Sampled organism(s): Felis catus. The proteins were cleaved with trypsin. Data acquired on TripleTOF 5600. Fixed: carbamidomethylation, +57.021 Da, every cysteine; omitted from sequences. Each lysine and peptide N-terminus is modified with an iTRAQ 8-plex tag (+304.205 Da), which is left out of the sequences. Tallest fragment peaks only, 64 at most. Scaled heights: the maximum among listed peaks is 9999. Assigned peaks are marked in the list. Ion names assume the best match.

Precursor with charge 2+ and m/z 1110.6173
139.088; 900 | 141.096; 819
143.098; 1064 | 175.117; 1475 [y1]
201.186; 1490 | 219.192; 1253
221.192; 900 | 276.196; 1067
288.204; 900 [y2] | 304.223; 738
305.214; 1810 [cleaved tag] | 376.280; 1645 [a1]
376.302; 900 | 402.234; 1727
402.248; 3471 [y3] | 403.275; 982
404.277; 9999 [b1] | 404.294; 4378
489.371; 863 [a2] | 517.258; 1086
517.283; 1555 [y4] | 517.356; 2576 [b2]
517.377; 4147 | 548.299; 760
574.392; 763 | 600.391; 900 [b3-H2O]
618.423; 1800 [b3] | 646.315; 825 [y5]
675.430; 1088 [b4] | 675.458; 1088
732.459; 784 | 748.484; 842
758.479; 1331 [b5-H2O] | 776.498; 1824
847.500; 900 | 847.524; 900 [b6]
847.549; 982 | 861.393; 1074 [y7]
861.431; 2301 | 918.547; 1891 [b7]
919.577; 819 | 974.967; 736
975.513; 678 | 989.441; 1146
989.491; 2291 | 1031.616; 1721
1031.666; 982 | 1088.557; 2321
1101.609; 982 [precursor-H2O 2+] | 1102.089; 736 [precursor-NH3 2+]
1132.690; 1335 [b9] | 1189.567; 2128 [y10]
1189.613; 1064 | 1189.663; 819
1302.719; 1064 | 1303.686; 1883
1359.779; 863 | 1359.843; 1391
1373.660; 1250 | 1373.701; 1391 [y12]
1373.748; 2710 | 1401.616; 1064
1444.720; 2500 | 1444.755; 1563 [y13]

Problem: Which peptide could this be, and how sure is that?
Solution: VLTGTAALTVQSQEDNLR
Estimated probability: 0.99

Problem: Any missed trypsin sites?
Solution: Missed cleavages: none.

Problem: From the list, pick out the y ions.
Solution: y1, y2, y3, y4, y5, y7, y10, y12 and y13.

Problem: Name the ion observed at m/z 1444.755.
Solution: Peak m/z 1444.755 -> y13: the last 13 residues (AALTVQSQEDNLR), charge 1+.